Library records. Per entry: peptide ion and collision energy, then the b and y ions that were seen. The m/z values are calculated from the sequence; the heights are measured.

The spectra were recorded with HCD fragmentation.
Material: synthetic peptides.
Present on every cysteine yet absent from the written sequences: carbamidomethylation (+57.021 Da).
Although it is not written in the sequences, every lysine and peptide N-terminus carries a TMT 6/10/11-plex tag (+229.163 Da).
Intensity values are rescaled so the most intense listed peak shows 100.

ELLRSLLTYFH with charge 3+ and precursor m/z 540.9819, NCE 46
156.08, 100 y1
303.15, 8 y2
359.21, 9 b1
371.24, 10 b4^2
414.76, 9 b5^2
471.30, 13 b6^2
472.30, 12 b2
527.84, 12 b7^2
567.26, 2 y4
578.37, 11 b8^2
585.38, 5 b3
659.90, 3 b9^2
941.60, 2 b6
1155.73, 2 b8

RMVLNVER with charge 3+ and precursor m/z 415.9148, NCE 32
175.12, 93 y1
193.64, 29 b1^2
202.12, 1 y3^2
259.16, 9 b2^2
304.16, 17 y2
308.69, 11 b3^2
315.68, 2 y5^2
365.24, 14 b4^2
386.27, 4 b1
403.23, 30 y3
422.26, 100 b5^2
471.79, 37 b6^2
517.27, 83 y4
536.31, 63 b7^2
616.38, 4 b3
630.36, 41 y5
729.43, 16 y6
843.51, 20 b5
860.47, 11 y7
942.58, 3 b6

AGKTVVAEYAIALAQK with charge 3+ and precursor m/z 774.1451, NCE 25
288.19, 1 y3^2
344.73, 2 y4^2
376.28, 27 y1
380.25, 2 y5^2
436.79, 3 y6^2
458.31, 9 b5^2
504.33, 47 y2
507.84, 14 b6^2
543.36, 10 b7^2
575.37, 65 y3
607.88, 26 b8^2
688.46, 40 y4
689.41, 35 b9^2
724.93, 85 b10^2
759.49, 48 y5
781.47, 90 b11^2
816.99, 100 b12^2
872.58, 13 y6
873.53, 47 b13^2
909.05, 24 b14^2
943.61, 7 y7
973.08, 10 b15^2
1106.68, 3 y8
1235.72, 1 y9
1306.76, 1 y10

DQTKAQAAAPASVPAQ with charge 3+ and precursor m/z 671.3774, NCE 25
147.08, 2 y1
315.17, 8 y3
565.83, 2 b6^2
601.35, 4 b7^2
636.87, 24 b8^2
672.39, 100 b9^2
799.95, 3 b12^2
849.48, 3 b13^2

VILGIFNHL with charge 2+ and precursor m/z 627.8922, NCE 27
269.16, 45 y2
329.24, 10 b1
383.20, 14 y3
442.32, 8 b2
530.27, 13 y4
555.41, 8 b3
562.34, 100 b8^2
612.43, 9 b4
700.38, 4 y6
725.51, 29 b5
813.46, 3 y7
872.58, 22 b6
926.55, 4 y8
986.62, 63 b7

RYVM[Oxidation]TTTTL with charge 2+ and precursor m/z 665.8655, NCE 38
132.10, 28 y1
233.15, 100 y2
334.20, 9 y3
386.27, 18 b1
398.22, 16 b4^2
435.24, 9 y4
448.75, 14 b5^2
499.27, 39 b6^2
536.29, 18 y5
549.33, 8 b2
549.79, 36 b7^2
600.32, 18 b8^2
648.40, 15 b3
795.44, 4 b4
896.49, 4 b5
997.53, 7 b6
1098.58, 6 b7